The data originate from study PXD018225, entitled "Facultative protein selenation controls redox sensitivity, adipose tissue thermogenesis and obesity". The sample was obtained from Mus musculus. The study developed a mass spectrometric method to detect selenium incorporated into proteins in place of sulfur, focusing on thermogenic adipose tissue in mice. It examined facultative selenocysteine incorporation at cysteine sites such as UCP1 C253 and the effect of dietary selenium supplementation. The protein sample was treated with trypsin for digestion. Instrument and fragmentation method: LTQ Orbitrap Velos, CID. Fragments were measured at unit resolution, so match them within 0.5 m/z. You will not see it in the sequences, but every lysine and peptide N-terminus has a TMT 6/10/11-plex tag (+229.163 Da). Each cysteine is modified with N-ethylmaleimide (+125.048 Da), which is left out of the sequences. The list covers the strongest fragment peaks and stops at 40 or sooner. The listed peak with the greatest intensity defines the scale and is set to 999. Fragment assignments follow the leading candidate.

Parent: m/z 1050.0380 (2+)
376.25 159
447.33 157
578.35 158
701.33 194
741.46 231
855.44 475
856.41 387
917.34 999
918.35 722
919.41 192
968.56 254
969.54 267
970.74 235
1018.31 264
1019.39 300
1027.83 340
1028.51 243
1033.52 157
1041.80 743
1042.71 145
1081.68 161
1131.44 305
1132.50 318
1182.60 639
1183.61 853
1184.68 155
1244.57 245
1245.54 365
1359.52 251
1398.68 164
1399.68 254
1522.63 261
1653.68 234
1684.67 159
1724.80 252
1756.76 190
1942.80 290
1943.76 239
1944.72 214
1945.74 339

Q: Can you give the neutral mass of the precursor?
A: 2098.061 Da = 2 × (m/z − 1.00728).

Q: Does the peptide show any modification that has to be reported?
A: Nope.

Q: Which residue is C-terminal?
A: Residue: lysine (K).

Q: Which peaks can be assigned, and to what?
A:
- y1 +K, 376.25
- y2 +A, 447.33
- y3 +M, 578.35
- y4 +Y, 741.46
- y5 +N, 855.44
- y6 +I, 968.56
- y7 +L, 1081.68
- y8 +T, 1182.60
- y10 +TD, 1398.68
- b3 +NCE, 701.33
- b5 +TD, 917.34
- b6 +T, 1018.31
- b7 +L, 1131.44
- b8 +I, 1244.57
- prec-17^2+, 1041.80
- b5 isotope, 918.35

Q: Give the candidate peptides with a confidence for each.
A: NCETDTLINYMAK
Assignment confidence: high

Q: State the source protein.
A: SEC24 homolog C, COPII coat complex component (Sec24c, G3X972), residues 843 to 855.

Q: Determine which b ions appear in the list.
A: b3, b5, b6, b7 and b8.